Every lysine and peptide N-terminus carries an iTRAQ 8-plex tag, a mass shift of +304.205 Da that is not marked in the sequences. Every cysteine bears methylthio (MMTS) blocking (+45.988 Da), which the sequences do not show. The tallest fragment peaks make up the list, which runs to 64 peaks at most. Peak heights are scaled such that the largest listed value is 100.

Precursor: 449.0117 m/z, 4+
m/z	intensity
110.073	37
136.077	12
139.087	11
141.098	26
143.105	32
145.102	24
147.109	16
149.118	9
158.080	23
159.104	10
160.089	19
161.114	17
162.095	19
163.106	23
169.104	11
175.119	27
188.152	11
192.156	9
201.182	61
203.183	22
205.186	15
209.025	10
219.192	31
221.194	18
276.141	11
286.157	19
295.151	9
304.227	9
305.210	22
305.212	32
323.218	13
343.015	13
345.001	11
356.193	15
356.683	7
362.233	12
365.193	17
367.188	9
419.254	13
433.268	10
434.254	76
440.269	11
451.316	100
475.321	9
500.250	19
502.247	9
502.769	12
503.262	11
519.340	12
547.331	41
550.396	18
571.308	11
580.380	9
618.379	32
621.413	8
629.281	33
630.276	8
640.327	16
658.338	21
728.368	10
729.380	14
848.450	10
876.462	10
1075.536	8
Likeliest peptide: EHSAFQAPAVK
ID confidence: secure
PTMs: only the fixed ones
Intensity explained: 33%
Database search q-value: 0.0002
Source protein: Translocating chain-associated membrane protein 1 (TRAM1, Q15629)
Location: 325-335
Organism: Homo sapiens
Observed mass: 1792.018 Da
Order taken from the database: Q6-A7
Peak labels:
110.073	37	immonium H
136.077	12	?
139.087	11	?
141.098	26	?
143.105	32	?
145.102	24	?
147.109	16	?
149.118	9	?
158.080	23	?
159.104	10	?
160.089	19	?
161.114	17	?
162.095	19	?
163.106	23	?
169.104	11	?
175.119	27	?
188.152	11	?
192.156	9	?
201.182	61	?
203.183	22	?
205.186	15	?
209.025	10	?
219.192	31	?
221.194	18	?
276.141	11	?
286.157	19	b(2)++
295.151	9	?
304.227	9	?
305.210	22	whole tag
305.212	32	?
323.218	13	?
343.015	13	?
345.001	11	?
356.193	15	b(4)-H2O++
356.683	7	?
362.233	12	?
365.193	17	b(4)++
367.188	9	?
419.254	13	?
433.268	10	?
434.254	76	b(1)
440.269	11	?
451.316	100	y(1)
475.321	9	?
500.250	19	?
502.247	9	?
502.769	12	?
503.262	11	?
519.340	12	?
547.331	41	?
550.396	18	y(2)
571.308	11	b(2)
580.380	9	?
618.379	32	?
621.413	8	y(3)
629.281	33	?
630.276	8	?
640.327	16	b(3)-H2O
658.338	21	b(3)
728.368	10	?
729.380	14	b(4)
848.450	10	a(5)
876.462	10	b(5)
1075.536	8	b(7)

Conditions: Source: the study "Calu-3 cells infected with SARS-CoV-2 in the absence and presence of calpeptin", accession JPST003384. The biological source of the sample is Homo sapiens. Proteins were proteolysed with trypsin. The mass spectrometer used for acquisition was TripleTOF 5600.